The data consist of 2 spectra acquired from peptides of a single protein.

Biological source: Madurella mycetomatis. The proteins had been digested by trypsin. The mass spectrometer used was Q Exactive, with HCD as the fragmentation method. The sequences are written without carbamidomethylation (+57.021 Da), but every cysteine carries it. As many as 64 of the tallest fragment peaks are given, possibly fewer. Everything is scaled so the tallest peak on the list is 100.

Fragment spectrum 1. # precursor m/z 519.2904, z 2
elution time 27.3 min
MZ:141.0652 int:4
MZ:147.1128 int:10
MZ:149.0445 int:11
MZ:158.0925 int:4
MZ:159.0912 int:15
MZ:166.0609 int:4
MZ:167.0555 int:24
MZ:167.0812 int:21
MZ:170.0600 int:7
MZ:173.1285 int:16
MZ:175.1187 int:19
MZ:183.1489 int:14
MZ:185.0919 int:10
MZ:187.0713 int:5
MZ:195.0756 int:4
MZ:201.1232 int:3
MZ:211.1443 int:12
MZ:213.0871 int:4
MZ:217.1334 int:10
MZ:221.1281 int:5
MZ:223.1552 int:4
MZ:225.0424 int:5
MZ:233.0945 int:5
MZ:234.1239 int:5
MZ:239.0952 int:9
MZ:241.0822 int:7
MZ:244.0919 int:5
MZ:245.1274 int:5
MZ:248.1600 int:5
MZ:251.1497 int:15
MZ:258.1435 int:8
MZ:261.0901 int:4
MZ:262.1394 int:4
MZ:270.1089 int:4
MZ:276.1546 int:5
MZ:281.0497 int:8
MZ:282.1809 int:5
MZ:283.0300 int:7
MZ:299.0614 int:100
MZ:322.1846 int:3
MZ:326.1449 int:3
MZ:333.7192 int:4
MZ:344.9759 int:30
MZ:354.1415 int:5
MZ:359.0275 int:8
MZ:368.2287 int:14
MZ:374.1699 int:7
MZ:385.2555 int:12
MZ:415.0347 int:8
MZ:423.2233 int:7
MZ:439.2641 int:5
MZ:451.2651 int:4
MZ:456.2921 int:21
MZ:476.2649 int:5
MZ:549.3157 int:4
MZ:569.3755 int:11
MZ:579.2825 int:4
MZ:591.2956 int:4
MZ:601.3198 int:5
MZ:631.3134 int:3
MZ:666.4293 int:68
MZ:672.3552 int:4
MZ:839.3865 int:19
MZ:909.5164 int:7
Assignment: GAGGEPIAPLR 99%
Annotation: 175.1187: y1+ | 385.2555: y3+ | 456.2921: y4+ | 569.3755: y5+ | 666.4293: y6+ | 333.7192: y6++ | 909.5164: y9+ | 368.2287: y3-NH3+ | 439.2641: y4-NH3+ | 354.1415: b5-H2O+ | 158.0925: a3+ | 244.0919: GGE internal | 282.1809: PIA internal

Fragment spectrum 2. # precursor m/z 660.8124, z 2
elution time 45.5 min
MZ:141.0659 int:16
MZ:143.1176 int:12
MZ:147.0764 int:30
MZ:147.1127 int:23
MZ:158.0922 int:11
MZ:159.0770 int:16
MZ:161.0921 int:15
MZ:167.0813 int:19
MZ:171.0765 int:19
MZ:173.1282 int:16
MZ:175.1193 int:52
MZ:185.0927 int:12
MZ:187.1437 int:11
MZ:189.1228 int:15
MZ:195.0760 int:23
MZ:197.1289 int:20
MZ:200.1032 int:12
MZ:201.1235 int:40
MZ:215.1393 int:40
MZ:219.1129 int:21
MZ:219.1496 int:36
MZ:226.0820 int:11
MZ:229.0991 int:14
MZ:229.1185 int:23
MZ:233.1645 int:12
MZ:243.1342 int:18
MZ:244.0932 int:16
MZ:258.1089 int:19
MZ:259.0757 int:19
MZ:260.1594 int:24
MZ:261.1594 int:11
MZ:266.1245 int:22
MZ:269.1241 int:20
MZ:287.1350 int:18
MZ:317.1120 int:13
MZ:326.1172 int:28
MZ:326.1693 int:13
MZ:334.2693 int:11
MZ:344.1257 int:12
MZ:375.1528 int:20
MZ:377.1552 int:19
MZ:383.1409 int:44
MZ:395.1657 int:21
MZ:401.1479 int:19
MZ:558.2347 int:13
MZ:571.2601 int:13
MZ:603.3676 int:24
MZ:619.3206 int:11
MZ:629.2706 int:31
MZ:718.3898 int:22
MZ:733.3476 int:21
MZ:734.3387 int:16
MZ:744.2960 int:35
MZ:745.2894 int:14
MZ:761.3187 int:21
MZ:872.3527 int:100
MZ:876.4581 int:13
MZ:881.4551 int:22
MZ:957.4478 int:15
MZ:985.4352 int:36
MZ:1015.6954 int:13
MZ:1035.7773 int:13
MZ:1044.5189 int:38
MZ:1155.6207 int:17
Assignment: HQEYADQIFVA 99%
Annotation: 189.1228: y2+ | 266.1245: b2+ | 395.1657: b3+ | 558.2347: b4+ | 629.2706: b5+ | 744.2960: b6+ | 872.3527: b7+ | 985.4352: b8+ | 377.1552: b3-H2O+ | 957.4478: a8+

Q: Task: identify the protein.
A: Virulence protein SSD1 (MMYC01_205746, A0A175W0S7).

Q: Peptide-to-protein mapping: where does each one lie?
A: HQEYADQIFVA (671-681), GAGGEPIAPLR (916-926).

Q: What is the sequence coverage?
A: They account for 22 of the protein's 1369 residues (2%).